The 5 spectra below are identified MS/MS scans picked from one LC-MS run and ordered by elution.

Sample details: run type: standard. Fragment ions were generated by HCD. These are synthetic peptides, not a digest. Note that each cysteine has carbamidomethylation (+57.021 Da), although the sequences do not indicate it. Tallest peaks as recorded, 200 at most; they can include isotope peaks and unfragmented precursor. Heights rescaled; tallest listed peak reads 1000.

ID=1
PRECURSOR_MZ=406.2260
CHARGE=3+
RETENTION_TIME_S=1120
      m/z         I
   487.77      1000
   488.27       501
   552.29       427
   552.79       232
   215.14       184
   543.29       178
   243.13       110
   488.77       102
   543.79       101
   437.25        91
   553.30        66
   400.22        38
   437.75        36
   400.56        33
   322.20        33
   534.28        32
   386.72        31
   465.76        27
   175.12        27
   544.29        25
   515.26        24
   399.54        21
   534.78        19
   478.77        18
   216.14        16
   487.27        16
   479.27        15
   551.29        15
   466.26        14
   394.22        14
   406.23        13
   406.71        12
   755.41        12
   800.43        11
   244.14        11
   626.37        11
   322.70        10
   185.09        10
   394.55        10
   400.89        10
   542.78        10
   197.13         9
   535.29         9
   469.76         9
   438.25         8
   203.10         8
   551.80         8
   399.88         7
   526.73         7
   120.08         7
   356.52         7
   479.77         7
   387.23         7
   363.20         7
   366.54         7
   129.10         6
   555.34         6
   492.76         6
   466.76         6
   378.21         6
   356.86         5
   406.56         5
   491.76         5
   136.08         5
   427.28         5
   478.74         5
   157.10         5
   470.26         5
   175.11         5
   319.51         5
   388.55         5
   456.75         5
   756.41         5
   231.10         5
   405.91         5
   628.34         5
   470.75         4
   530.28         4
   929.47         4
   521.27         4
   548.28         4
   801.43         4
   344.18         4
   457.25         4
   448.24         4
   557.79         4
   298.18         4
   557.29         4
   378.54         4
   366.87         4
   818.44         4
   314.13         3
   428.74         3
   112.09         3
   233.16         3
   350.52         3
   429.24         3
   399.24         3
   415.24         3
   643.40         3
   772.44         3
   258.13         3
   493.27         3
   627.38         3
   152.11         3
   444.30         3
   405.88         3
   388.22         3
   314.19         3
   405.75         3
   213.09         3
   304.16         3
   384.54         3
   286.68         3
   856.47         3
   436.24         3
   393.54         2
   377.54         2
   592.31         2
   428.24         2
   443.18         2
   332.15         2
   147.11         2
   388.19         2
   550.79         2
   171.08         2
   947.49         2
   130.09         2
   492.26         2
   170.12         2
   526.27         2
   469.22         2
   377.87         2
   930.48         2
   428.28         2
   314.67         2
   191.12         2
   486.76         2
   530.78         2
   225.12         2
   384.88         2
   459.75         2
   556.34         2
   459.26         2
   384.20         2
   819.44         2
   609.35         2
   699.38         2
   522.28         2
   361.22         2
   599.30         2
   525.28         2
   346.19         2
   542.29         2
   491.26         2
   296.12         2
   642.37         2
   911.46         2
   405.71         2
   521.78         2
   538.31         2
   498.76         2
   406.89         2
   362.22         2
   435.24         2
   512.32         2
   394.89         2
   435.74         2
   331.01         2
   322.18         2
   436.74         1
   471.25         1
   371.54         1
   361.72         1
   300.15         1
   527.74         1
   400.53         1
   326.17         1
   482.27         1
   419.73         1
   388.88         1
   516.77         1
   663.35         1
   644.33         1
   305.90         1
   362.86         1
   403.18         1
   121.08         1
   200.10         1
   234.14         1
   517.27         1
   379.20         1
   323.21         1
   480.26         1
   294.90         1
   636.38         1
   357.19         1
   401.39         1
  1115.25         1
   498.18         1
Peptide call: LETTEAQLRR - very high
Mods: none; Elemental formula: C50H89N17O18; Error: -0.8 ppm; Cleavages seen: 8 of 9; Measured neutral mass: 1215.656 Da
Peaks accounted for:
- y1+, 175.12
- y3+, 444.30
- y4++, 286.68
- y5+, 643.40
- y5++, 322.20
- y6+, 772.44
- y6++, 386.72
- y7++, 437.25
- y8++, 487.77
- y9++, 552.29
- b2+, 243.13
- b3+, 344.18
- y2-NH3+, 314.19
- y3-NH3+, 427.28
- y4-NH3+, 555.34
- y5-NH3+, 626.37
- y6-NH3+, 755.41
- y6-NH3++, 378.21
- y7-NH3+, 856.47
- y7-H2O++, 428.24
- y8-H2O++, 478.77
- y9-H2O++, 543.29
- b2-H2O+, 225.12
- b3-H2O+, 326.17
- a2+, 215.14
- precursor-H2O+++, 400.22
- int TT-CO, 175.11
- int TT-H2O, 185.09
- int AQ, 200.10
- int TT, 203.10
- int ET-H2O, 213.09
- int ET, 231.10
- int ETT-H2O, 314.13
- int ETT, 332.15
- int TTEA, 403.18
- imm. R-NH3, 112.09
- a2+ 13C, 216.14
- b2+ 13C, 244.14
- y5++ 13C, 322.70
- y5++ 13C2, 323.21
- y6++ 13C, 387.23
- precursor-H2O+++ 13C, 400.56
- precursor-H2O+++ 13C2, 400.89
- y3-NH3+ 13C, 428.28
- y7++ 13C, 437.75
- y7++ 13C2, 438.25
- y8-H2O++ 13C, 479.27
- y8-H2O++ 13C2, 479.77
- y8++ 13C, 488.27
- y8++ 13C2, 488.77
- y9-H2O++ 13C, 543.79
- y9-H2O++ 13C2, 544.29
- y9++ 13C, 552.79
- y9++ 13C2, 553.30
- y4-NH3+ 13C, 556.34
- y5-NH3+ 13C, 627.38
- y6-NH3+ 13C, 756.41

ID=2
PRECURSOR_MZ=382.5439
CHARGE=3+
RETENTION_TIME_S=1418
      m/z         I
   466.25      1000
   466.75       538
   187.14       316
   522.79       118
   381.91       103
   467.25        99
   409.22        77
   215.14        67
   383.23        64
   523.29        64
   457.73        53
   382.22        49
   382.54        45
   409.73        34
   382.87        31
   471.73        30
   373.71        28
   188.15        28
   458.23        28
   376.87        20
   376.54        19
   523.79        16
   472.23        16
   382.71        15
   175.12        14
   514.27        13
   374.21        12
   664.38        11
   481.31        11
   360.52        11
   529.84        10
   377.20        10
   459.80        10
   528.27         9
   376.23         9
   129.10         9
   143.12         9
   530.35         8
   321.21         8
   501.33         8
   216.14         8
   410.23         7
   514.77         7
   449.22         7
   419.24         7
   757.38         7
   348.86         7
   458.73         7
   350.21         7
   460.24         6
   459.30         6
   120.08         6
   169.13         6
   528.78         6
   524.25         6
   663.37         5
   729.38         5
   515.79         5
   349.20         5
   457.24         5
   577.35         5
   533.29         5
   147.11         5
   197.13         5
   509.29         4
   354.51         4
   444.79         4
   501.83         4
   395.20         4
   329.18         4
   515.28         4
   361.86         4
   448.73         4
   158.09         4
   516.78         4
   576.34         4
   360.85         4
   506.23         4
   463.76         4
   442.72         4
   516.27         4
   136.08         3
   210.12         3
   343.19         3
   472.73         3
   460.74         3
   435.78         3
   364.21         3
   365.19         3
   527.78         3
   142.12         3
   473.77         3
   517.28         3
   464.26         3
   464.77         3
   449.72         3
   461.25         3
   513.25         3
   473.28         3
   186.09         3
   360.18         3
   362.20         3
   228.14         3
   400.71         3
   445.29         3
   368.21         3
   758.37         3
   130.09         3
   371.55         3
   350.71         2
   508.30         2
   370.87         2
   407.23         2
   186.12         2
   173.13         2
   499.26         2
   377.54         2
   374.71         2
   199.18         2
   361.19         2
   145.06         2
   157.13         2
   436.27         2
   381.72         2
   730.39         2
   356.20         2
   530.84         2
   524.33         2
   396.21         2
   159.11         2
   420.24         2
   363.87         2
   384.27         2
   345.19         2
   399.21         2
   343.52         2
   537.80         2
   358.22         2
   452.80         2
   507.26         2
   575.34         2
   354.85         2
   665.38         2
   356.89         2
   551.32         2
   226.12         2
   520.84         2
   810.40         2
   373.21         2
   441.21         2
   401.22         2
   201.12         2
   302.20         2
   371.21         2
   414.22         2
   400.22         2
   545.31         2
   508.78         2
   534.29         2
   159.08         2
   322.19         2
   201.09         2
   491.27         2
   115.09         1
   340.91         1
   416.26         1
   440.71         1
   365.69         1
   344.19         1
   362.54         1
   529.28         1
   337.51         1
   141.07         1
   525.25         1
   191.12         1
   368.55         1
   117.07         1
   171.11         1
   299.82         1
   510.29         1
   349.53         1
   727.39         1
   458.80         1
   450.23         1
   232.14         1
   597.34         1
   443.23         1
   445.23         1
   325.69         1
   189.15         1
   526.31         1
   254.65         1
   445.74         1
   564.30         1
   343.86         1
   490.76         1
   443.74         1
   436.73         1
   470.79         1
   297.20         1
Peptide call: TLNAGRNPFR - very high
Mods: none; Elemental formula: C49H80N18O14; Error: -0.2 ppm; Cleavages seen: 9 of 9; Measured neutral mass: 1144.610 Da
Peaks accounted for:
- y1+, 175.12
- y2+, 322.19
- y3+, 419.24
- y3++, 210.12
- y4+, 533.29
- y5++, 345.19
- y6++, 373.71
- y7++, 409.22
- y8++, 466.25
- y9++, 522.79
- y9+++, 348.86
- b2+, 215.14
- b3+, 329.18
- b4+, 400.22
- b5+, 457.24
- b7+, 727.39
- y1-NH3+, 158.09
- y6-NH3+, 729.38
- y6-NH3++, 365.19
- y7-NH3++, 400.71
- y8-NH3++, 457.73
- y9-NH3++, 514.27
- b2-H2O+, 197.13
- a2+, 187.14
- precursor-H2O+++, 376.54
- precursor-NH3+++, 376.87
- int NA, 186.09
- int LN, 228.14
- int NAGR, 399.21
- imm. F, 120.08
- a2+ 13C, 188.15
- a2+ 13C2, 189.15
- b2+ 13C, 216.14
- y9+++ 13C, 349.20
- y9+++ 13C2, 349.53
- y6-NH3++ 13C, 365.69
- y6++ 13C, 374.21
- y6++ 13C2, 374.71
- precursor-NH3+++ 13C, 377.20
- y7++ 13C, 409.73
- y7++ 13C2, 410.23
- y3+ 13C, 420.24
- y8-NH3++ 13C, 458.23
- y8-NH3++ 13C2, 458.73
- y8++ 13C, 466.75
- y8++ 13C2, 467.25
- y9++ 13C, 523.29
- y9++ 13C2, 523.79
- y4+ 13C, 534.29
- y6-NH3+ 13C, 730.39

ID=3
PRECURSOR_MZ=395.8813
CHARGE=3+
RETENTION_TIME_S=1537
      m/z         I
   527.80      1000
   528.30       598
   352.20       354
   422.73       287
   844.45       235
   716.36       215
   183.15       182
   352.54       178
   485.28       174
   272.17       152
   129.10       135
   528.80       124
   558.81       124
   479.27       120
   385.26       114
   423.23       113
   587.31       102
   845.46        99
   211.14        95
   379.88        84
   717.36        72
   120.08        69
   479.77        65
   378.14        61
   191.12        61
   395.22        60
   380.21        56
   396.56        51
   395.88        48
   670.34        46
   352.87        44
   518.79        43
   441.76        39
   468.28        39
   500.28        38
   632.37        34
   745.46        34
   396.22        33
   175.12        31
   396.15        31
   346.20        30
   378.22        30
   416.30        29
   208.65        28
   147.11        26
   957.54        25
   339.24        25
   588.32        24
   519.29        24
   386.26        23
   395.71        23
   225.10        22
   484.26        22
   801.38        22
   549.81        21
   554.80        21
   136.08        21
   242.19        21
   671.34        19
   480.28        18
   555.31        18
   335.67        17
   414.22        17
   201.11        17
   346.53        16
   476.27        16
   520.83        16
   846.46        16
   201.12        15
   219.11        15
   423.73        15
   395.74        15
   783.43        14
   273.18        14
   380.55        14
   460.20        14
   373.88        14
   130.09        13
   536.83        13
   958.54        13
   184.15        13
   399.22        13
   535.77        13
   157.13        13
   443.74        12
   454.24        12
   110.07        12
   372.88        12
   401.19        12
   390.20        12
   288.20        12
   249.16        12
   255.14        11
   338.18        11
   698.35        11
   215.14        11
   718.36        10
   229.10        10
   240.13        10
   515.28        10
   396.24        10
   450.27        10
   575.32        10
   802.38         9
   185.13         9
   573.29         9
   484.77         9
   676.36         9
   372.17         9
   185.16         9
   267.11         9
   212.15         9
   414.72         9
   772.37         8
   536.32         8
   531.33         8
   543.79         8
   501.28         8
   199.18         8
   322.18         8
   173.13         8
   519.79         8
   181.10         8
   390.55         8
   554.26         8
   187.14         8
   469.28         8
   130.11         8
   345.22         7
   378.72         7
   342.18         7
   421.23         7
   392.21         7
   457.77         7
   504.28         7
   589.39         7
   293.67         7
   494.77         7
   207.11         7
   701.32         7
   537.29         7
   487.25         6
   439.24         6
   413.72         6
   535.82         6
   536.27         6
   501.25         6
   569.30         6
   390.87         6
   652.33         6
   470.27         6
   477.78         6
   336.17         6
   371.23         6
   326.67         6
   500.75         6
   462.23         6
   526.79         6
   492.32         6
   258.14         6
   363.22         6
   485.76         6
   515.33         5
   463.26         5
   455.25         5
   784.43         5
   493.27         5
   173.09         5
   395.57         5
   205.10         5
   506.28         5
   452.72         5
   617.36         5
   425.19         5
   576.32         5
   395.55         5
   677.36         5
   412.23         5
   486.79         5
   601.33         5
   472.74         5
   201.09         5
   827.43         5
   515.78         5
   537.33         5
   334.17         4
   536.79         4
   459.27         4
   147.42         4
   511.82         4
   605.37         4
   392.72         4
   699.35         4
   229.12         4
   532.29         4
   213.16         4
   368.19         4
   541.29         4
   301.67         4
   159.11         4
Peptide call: MPIKESDIPR - very high
Mods: none; Elemental formula: C51H88N14O16S; Error: -0.2 ppm; Cleavages seen: 9 of 9; Measured neutral mass: 1184.622 Da
Peaks accounted for:
- y1+, 175.12
- y2+, 272.17
- y3+, 385.26
- y4+, 500.28
- y5+, 587.31
- y6+, 716.36
- y7+, 844.45
- y7++, 422.73
- y8+, 957.54
- y8++, 479.27
- y9++, 527.80
- y9+++, 352.20
- b2+, 229.10
- b3+, 342.18
- b7+, 801.38
- b7++, 401.19
- y2-NH3+, 255.14
- y5-H2O+, 569.30
- y6-H2O+, 698.35
- y7-NH3+, 827.43
- y7-H2O++, 413.72
- y7-NH3++, 414.22
- y9-H2O++, 518.79
- a2+, 201.11
- precursor-NH3+++, 390.20
- precursor+++, 395.88
- int PI-CO, 183.15
- int DI-CO, 201.12
- int PI, 211.14
- int DI, 229.12
- int KE-H2O, 240.13
- int IK, 242.19
- int KE, 258.14
- int PIK, 339.24
- int IKE, 371.23
- int KESD, 460.20
- int PIKE, 468.28
- int PIKES, 555.31
- int PIKESD, 670.34
- int PI-CO 13C, 184.15
- int PI 13C, 212.15
- y2+ 13C, 273.18
- y9+++ 13C, 352.54
- y9+++ 13C2, 352.87
- y3+ 13C, 386.26
- precursor+++ 13C, 396.22
- y7-NH3++ 13C, 414.72
- y7++ 13C, 423.23
- y7++ 13C2, 423.73
- int PIKE 13C, 469.28
- y8++ 13C, 479.77
- y8++ 13C2, 480.28
- y4+ 13C, 501.28
- y9-H2O++ 13C, 519.29
- y9-H2O++ 13C2, 519.79
- y9++ 13C, 528.30
- y9++ 13C2, 528.80
- y5+ 13C, 588.32
- int PIKESD 13C, 671.34
- y6-H2O+ 13C, 699.35
- y6+ 13C, 717.36
- y6+ 13C2, 718.36
- b7+ 13C, 802.38
- y7+ 13C, 845.46
- y7+ 13C2, 846.46
- y8+ 13C, 958.54

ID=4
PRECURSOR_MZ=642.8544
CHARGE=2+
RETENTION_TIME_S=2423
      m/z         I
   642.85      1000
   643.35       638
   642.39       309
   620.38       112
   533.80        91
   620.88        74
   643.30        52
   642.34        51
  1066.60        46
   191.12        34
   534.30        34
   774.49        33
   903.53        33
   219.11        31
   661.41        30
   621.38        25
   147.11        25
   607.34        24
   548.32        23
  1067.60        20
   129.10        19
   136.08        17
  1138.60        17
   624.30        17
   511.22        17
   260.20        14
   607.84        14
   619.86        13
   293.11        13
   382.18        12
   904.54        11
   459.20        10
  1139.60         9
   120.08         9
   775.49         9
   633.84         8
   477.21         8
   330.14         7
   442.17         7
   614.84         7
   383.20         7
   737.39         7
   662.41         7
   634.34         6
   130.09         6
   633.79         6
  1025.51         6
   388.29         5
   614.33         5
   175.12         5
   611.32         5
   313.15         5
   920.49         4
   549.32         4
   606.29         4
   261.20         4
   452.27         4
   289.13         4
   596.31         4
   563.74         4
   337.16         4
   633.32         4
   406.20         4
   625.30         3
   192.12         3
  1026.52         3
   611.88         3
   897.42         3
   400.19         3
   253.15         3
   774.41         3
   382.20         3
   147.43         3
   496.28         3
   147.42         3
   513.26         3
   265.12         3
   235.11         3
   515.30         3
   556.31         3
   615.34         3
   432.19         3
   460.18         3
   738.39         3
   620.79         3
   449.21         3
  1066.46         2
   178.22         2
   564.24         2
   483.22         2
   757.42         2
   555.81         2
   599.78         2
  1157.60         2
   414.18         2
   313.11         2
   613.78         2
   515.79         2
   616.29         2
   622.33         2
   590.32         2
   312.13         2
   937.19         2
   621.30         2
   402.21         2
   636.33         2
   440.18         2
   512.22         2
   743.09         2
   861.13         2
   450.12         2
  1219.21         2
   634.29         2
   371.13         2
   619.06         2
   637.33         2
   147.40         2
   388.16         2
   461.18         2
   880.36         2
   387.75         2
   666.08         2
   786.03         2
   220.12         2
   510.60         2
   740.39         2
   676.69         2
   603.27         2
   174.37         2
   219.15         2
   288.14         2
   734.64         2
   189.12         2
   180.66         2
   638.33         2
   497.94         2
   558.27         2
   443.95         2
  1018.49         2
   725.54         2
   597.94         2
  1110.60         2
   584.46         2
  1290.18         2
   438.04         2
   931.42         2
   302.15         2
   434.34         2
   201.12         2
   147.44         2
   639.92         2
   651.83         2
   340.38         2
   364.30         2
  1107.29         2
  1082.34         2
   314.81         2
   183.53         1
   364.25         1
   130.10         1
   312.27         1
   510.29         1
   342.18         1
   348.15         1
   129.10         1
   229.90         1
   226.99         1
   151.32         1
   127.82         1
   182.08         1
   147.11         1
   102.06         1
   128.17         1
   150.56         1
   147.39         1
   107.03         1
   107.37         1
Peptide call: AFYELICKIK - very high
Mods: only the fixed ones; Elemental formula: C61H97N13O15S; Error: -0.4 ppm; Cleavages seen: 9 of 9; Measured neutral mass: 1283.694 Da
Peaks accounted for:
- y1+, 147.11
- y2+, 260.20
- y3+, 388.29
- y4+, 548.32
- y5+, 661.41
- y6+, 774.49
- y6++, 387.75
- y7+, 903.53
- y7++, 452.27
- y8+, 1066.60
- y8++, 533.80
- y9++, 607.34
- b2+, 219.11
- b3+, 382.18
- b4+, 511.22
- b5+, 624.30
- b6+, 737.39
- b7+, 897.42
- b8+, 1025.51
- b8++, 513.26
- b9+, 1138.60
- y1-H2O+, 129.10
- y1-NH3+, 130.09
- b5-H2O+, 606.29
- a2+, 191.12
- a4+, 483.22
- a5+, 596.31
- a9+, 1110.60
- precursor-H2O++, 633.84
- precursor++, 642.85
- int YE-CO, 265.12
- int CK, 289.13
- int YE, 293.11
- int ICK, 402.21
- int YEL, 406.20
- int FYE, 440.18
- int LICK, 515.30
- imm. E, 102.06
- imm. F, 120.08
- imm. Y, 136.08
- y1-H2O+ 13C, 130.10
- a2+ 13C, 192.12
- b2+ 13C, 220.12
- y2+ 13C, 261.20
- b4+ 13C, 512.22
- y8++ 13C, 534.30
- y4+ 13C, 549.32
- y9++ 13C, 607.84
- b5+ 13C, 625.30
- precursor++ 13C, 643.35
- y5+ 13C, 662.41
- y6+ 13C, 775.49
- y7+ 13C, 904.54
- b8+ 13C, 1026.52
- y8+ 13C, 1067.60
- b9+ 13C, 1139.60

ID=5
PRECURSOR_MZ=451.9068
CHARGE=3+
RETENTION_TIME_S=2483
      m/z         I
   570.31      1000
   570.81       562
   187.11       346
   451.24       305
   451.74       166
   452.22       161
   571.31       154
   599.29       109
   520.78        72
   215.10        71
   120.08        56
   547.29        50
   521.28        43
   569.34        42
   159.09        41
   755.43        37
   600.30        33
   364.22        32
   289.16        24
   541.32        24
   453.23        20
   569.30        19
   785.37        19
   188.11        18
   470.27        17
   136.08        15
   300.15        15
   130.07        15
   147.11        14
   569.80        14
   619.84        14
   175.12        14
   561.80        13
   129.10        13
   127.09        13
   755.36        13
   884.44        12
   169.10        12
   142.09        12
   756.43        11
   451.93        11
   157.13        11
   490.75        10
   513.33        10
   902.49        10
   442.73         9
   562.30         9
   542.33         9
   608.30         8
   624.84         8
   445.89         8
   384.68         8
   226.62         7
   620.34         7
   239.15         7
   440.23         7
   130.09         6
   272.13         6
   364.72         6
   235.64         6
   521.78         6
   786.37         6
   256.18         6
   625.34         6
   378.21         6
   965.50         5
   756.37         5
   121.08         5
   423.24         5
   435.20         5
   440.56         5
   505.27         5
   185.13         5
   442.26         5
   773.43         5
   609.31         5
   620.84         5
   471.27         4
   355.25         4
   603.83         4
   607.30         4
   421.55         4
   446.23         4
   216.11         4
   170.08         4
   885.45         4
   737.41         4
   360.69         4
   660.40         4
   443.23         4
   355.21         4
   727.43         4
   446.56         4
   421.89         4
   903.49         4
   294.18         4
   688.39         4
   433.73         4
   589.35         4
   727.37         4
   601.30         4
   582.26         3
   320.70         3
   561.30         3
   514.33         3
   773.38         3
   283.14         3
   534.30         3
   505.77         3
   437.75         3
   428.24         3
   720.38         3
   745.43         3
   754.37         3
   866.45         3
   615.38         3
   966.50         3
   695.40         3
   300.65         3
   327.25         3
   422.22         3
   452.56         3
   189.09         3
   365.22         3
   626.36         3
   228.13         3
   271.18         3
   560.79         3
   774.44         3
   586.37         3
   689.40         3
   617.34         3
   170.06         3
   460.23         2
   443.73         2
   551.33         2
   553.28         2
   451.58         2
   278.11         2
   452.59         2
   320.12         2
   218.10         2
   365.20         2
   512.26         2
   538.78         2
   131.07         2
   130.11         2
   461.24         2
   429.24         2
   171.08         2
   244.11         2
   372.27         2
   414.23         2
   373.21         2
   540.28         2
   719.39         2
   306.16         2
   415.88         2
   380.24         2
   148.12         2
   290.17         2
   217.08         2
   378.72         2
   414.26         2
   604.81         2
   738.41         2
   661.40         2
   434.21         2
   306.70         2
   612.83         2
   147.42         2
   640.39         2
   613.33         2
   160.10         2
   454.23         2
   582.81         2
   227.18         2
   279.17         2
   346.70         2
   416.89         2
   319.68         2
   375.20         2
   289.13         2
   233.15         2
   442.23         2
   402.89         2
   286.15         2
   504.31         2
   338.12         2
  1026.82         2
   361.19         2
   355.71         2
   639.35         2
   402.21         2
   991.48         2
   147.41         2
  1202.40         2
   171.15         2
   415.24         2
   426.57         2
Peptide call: DVVRVWFYNR - very high
Mods: none; Elemental formula: C64H92N18O15; Error: -0.3 ppm; Cleavages seen: 9 of 9; Measured neutral mass: 1352.699 Da
Peaks accounted for:
- y1+, 175.12
- y2+, 289.16
- y3++, 226.62
- y4+, 599.29
- y4++, 300.15
- y5+, 785.37
- y6+, 884.44
- y7++, 520.78
- y8++, 570.31
- y9++, 619.84
- b2+, 215.10
- b4+, 470.27
- b4++, 235.64
- b5+, 569.34
- b6++, 378.21
- b7+, 902.49
- y2-NH3+, 272.13
- y3-NH3+, 435.20
- y3-NH3++, 218.10
- y4-NH3+, 582.26
- y5-NH3++, 384.68
- y6-NH3++, 434.21
- y7-NH3++, 512.26
- y8-NH3++, 561.80
- b5-H2O+, 551.33
- b6-H2O+, 737.41
- a2+, 187.11
- int VR, 256.18
- int YN, 278.11
- int VW, 286.15
- int VVR, 355.25
- int RVW, 442.26
- int VRVW, 541.32
- imm. F, 120.08
- imm. Y, 136.08
- imm. W, 159.09
- imm. F 13C, 121.08
- imm. W 13C, 160.10
- a2+ 13C, 188.11
- b2+ 13C, 216.11
- y2+ 13C, 290.17
- y4++ 13C, 300.65
- b6++ 13C, 378.72
- b4+ 13C, 471.27
- y7++ 13C, 521.28
- y7++ 13C2, 521.78
- int VRVW 13C, 542.33
- y8-NH3++ 13C, 562.30
- y8++ 13C, 570.81
- y8++ 13C2, 571.31
- y4+ 13C, 600.30
- y4+ 13C2, 601.30
- y9++ 13C, 620.34
- y9++ 13C2, 620.84
- b6-H2O+ 13C, 738.41
- y5+ 13C, 786.37
- y6+ 13C, 885.45
- b7+ 13C, 903.49